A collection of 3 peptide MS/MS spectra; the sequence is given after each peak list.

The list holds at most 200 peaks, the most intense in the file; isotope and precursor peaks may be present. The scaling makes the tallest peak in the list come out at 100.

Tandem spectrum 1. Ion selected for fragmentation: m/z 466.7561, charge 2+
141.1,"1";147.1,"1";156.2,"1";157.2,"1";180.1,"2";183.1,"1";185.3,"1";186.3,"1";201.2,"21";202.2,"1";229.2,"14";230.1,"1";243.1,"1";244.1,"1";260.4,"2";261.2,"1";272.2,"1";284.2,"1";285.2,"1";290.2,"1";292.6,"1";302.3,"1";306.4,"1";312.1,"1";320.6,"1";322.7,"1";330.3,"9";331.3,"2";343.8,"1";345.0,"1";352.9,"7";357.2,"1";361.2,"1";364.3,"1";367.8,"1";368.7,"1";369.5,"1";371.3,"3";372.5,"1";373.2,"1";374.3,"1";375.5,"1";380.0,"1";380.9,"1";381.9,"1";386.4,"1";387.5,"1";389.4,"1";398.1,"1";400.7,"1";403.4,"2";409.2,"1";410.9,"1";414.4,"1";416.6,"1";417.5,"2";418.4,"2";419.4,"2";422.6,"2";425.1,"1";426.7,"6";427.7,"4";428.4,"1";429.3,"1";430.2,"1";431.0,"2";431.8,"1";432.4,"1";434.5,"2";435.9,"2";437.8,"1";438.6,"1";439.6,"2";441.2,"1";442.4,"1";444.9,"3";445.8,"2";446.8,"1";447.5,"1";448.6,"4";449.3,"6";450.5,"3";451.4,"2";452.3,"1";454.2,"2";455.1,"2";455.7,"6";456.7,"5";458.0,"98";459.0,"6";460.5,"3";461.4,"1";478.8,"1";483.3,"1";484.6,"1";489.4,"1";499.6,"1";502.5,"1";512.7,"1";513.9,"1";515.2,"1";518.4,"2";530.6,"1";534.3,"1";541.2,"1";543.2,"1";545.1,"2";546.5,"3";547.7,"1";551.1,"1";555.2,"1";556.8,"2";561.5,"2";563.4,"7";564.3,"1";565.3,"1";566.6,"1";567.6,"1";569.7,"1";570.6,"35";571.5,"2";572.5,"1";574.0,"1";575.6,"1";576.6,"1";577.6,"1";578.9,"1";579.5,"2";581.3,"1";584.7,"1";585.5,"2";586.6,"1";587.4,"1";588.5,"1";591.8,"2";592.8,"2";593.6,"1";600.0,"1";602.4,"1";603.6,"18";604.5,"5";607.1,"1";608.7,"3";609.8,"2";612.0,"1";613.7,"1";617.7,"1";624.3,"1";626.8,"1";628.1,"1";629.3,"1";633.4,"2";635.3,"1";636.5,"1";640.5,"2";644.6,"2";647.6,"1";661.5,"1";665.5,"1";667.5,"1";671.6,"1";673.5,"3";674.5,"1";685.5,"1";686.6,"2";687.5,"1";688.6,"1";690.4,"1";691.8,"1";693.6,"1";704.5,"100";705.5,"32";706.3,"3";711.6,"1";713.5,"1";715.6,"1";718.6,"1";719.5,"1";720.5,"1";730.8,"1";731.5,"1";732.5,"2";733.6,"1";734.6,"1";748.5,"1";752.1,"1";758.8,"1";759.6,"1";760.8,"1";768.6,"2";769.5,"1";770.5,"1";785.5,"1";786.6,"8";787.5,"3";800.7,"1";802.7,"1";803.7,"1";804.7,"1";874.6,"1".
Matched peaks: y(5) 546.5; y(6) 603.6; y(7) 704.5; y(7)^2 352.9; b(2) 229.2; b(3) 330.3; b(7) 673.5; b(8) 786.6; a(2) 201.2; precursor-H2O^2 458.0; y(5) 13C 547.7; y(6) 13C 604.5; b(7) 13C 674.5; y(7) 13C 705.5; b(8) 13C 787.5
Assignment: DITGSQALK
Estimated confidence: confident
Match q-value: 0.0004

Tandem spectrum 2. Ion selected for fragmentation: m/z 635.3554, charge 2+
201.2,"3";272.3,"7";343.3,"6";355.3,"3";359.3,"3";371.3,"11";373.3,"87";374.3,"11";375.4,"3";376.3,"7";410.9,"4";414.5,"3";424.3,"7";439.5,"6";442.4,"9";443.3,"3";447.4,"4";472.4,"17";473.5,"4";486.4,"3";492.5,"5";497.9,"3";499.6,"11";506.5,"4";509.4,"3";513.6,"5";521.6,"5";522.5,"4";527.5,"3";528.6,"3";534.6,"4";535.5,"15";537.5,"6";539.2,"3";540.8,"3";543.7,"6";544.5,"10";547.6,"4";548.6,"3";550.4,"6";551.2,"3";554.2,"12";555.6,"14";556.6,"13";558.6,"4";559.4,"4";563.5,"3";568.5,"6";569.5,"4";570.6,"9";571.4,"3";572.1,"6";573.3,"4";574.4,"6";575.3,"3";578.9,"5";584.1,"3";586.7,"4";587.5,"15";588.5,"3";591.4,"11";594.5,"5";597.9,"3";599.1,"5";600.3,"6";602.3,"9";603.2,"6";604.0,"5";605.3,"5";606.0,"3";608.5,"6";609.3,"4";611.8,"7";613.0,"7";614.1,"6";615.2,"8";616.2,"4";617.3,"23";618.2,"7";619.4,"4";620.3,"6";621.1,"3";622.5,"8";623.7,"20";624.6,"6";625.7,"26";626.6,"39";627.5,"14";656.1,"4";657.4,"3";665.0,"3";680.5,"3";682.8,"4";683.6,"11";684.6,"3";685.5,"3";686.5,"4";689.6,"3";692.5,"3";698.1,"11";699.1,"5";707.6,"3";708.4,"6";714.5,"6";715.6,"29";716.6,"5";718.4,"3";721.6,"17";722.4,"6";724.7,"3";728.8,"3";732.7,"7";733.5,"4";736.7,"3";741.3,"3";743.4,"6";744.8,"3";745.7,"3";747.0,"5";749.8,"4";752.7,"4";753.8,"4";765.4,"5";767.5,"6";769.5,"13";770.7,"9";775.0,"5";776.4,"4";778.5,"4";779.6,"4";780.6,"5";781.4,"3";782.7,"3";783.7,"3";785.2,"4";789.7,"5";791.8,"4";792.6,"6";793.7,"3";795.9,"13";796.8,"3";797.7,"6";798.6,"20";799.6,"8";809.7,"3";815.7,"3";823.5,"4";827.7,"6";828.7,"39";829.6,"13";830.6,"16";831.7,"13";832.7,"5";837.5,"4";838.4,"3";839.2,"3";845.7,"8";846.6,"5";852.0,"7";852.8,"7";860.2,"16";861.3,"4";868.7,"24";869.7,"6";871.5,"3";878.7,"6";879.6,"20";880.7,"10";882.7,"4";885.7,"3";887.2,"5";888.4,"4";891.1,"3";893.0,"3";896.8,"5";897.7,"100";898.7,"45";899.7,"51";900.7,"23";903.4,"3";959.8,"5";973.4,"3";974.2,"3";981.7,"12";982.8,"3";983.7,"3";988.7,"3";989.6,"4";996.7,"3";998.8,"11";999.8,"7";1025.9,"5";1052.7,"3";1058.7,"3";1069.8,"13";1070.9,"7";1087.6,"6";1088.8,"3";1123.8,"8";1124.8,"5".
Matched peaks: y(3) 373.3; y(4) 472.4; y(5) 587.5; y(6) 715.6; y(7) 828.7; y(8) 899.7; y(9) 998.8; y(10) 1069.8; y(10)^2 535.5; b(3) 272.3; b(4) 371.3; b(5) 442.4; b(6) 555.6; b(7) 683.6; b(8) 798.6; b(9) 897.7; b(11) 1123.8; y(9)-NH3 981.7; b(6)-H2O 537.5; b(8)-H2O 780.6; b(9)-H2O 879.6; precursor-H2O^2 626.6; y(3) 13C 374.3; b(5) 13C 443.3; y(4) 13C 473.5; y(5) 13C 588.5; b(7) 13C 684.6; y(6) 13C 716.6; b(8)-H2O 13C 781.4; b(8) 13C 799.6; y(7) 13C 829.6; b(9)-H2O 13C 880.7; b(9) 13C 898.7; y(8) 13C 900.7; y(9)-NH3 13C 982.8; y(9) 13C 999.8; y(10) 13C 1070.9; b(11) 13C 1124.8
Assignment: SLAVAIQDVPEK
Estimated confidence: confident
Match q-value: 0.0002

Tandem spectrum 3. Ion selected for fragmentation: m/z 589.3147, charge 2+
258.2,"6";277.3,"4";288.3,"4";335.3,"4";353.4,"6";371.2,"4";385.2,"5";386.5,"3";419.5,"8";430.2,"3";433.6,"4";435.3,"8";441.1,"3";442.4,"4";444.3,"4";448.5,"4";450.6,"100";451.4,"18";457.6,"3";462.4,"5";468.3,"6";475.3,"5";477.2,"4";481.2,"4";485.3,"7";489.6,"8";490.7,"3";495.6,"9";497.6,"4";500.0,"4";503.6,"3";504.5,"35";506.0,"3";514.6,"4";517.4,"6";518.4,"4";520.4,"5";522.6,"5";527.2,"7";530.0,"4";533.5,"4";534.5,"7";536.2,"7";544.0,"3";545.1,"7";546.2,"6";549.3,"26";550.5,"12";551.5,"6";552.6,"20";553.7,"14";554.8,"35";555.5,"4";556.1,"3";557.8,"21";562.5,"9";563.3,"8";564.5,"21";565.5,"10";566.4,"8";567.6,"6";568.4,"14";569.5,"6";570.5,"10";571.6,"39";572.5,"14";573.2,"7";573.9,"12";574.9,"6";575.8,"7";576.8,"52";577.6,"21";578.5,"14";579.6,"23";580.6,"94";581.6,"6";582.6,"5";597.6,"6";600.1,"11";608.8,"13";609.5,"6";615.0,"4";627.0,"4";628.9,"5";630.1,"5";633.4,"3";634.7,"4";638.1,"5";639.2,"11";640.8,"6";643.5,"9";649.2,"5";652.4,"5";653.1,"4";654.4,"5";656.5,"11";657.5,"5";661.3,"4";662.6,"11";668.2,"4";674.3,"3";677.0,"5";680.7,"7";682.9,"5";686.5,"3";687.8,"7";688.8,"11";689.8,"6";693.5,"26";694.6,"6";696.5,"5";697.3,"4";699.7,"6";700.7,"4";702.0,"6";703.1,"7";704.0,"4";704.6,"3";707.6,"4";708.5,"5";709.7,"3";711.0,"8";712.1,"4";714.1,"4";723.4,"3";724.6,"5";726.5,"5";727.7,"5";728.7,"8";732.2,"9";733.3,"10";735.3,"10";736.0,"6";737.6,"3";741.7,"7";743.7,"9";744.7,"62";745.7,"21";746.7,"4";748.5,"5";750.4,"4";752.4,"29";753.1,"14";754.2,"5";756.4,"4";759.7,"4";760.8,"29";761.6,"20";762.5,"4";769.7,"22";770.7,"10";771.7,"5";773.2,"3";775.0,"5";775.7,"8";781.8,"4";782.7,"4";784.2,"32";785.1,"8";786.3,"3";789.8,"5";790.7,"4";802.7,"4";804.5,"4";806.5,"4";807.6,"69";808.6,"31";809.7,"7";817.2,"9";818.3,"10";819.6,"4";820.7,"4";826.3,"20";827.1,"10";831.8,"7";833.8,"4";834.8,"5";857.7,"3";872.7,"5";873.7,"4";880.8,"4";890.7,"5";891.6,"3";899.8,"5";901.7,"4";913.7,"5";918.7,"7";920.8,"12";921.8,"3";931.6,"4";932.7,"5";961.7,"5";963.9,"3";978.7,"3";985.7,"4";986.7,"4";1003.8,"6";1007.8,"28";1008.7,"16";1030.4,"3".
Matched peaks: y(2) 288.3; y(4) 564.5; y(5) 693.5; y(6) 807.6; y(7) 920.8; y(8) 1007.8; y(8)^2 504.5; b(7) 743.7; b(9) 1003.8; precursor-H2O^2 580.6; y(4) 13C 565.5; y(5) 13C 694.6; y(6) 13C 808.6; y(7) 13C 921.8; y(8) 13C 1008.7
Assignment: GLSINEEFLR
Estimated confidence: confident
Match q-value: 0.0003

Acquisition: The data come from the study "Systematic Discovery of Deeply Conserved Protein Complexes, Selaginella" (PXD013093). The sample under study is from Selaginella moellendorffii. Protease for the digest: trypsin. Mass spectrometer used: Orbitrap Fusion Lumos. MS2 resolution: low (0.5 m/z tolerance).